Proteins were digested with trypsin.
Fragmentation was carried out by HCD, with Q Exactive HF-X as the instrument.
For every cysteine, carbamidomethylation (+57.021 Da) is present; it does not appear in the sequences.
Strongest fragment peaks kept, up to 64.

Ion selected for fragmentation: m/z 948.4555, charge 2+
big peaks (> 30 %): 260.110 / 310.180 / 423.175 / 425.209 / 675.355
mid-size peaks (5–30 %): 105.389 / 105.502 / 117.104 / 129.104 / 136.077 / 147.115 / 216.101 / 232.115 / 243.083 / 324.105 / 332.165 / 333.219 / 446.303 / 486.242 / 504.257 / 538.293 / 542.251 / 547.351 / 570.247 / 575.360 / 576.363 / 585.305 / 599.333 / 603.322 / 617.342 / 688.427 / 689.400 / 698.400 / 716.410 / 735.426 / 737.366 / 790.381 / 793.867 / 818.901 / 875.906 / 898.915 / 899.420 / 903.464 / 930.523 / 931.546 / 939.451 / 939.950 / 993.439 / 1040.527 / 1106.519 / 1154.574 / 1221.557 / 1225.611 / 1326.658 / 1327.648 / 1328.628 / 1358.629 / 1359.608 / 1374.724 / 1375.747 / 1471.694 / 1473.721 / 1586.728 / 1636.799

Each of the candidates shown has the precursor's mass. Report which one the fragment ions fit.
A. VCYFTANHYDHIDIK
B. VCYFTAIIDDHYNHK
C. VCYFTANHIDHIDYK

The answer is C. Matched b and y ions per candidate: 15 for A, 12 for B and 25 for C.

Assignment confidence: 99%
Explained peaks: 129.10 [y(1)-H2O]; 136.08 [immonium Y]; 147.12 [y(1)]; 232.12 [a(2)]; 260.11 [b(2)]; 310.18 [y(2)]; 324.11 [internal CY]; 423.18 [b(3)]; 425.21 [y(3)]; 538.29 [y(4)]; 542.25 [a(4)]; 570.25 [b(4)]; 675.36 [y(5)]; 737.37 [y(12)++]; 790.38 [y(6)]; 793.87 [b(13)++]; 818.90 [y(13)++]; 898.92 [y(14)++]; 899.42 [y(14)++ isotope]; 903.46 [y(7)]; 939.45 [parent-H2O++]; 939.95 [parent-H2O++ isotope]; 993.44 [b(8)]; 1040.53 [y(8)]; 1106.52 [b(9)]; 1154.57 [y(9)]; 1221.56 [b(10)]; 1225.61 [y(10)]; 1326.66 [y(11)]; 1471.69 [b(12)]; 1473.72 [y(12)]; 1586.73 [b(13)]; 1636.80 [y(13)]